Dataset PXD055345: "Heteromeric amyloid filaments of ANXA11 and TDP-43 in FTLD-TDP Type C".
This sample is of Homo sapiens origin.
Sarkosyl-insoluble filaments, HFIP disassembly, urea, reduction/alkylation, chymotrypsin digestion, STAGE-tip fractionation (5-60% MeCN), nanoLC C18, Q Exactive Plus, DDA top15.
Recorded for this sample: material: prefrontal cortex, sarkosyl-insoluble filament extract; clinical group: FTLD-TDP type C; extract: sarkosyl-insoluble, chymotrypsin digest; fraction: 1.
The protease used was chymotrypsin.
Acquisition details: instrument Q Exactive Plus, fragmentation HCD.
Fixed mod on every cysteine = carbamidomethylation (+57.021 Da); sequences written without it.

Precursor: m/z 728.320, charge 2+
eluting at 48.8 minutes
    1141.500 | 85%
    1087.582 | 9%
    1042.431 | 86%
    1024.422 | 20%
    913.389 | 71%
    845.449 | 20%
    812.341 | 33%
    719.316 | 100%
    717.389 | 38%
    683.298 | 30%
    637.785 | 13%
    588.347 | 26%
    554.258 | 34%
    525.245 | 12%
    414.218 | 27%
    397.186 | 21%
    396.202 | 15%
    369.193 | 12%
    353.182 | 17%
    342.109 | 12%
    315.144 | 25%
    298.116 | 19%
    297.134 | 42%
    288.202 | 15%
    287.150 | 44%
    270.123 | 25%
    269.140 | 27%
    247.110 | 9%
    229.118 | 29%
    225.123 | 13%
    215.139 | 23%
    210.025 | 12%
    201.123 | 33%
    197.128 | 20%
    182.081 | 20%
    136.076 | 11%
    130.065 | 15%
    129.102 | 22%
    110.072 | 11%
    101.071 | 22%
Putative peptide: QWVETEESREY
ID confidence: confident, 99%
Alternatives: none close
Formula: C63H90N16O24
From protein: Transmembrane protein 43 (TMEM43, Q9BTV4)
Position in protein: 123-133
Observed mass: 1454.625 Da
Order not fixed by the main ion series: Q1-W2, S8-E10
Annotated peaks:
| m/z | ion |
|---|---|
| 101.071 | a1 |
| 136.076 | imm(Y) |
| 182.081 | y1 |
| 201.123 | int VE-CO |
| 229.118 | int VE |
| 287.150 | a2 |
| 297.134 | b2-H2O |
| 298.116 | b2-NH3 |
| 315.144 | b2 |
| 396.202 | b3-H2O |
| 397.186 | b3-NH3 |
| 414.218 | b3 |
| 525.245 | b4-H2O |
| 554.258 | y4 |
| 637.785 | b10++ |
| 683.298 | y5 |
| 719.316 | prec-H2O++ |
| 812.341 | y6 |
| 913.389 | y7 |
| 1024.422 | y8-H2O |
| 1042.431 | y8 |
| 1141.500 | y9 |